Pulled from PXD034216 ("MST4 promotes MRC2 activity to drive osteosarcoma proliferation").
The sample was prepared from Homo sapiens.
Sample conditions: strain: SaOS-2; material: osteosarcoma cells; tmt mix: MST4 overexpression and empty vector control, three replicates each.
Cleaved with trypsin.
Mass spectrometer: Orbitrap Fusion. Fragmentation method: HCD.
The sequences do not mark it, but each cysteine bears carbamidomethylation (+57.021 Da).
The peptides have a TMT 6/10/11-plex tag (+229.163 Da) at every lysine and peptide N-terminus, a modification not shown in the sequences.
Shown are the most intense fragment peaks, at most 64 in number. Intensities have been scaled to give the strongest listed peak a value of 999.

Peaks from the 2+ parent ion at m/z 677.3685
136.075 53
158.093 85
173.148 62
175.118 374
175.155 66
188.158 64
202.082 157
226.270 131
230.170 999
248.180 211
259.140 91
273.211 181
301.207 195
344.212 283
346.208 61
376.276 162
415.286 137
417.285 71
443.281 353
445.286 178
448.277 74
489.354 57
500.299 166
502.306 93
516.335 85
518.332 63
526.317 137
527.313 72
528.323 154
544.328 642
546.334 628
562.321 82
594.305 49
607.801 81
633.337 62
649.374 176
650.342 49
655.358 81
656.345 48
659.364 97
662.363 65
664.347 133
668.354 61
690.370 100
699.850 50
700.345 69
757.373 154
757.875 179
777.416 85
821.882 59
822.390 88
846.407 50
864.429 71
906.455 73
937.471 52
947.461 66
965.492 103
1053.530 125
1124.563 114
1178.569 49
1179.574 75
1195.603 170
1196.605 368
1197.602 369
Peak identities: 175.118 -> y1 +R, 906.455 -> y8, 1053.530 -> y9 +F, 301.207 -> b1 +A, 448.277 -> b2 +F, 562.321 -> b3 +N, 690.370 -> b4 +Q, 777.416 -> b5 +S, 864.429 -> b6 +S, 965.492 -> b7 +T, 158.093 -> y1-NH3, 259.140 -> y2-NH3, 947.461 -> b7-H2O, 273.211 -> a1, 668.354 -> precursor-H2O 2+, 230.170 -> cleaved tag
Shortlist:
#1 AFNQSSTLTR, secure
PTMs: only the fixed ones; Precursor mass error: -2.0 ppm; Explained intensity: 29%; Backbone bonds with an ion: 8 of 9; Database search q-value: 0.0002; Precursor neutral mass: 1352.722 Da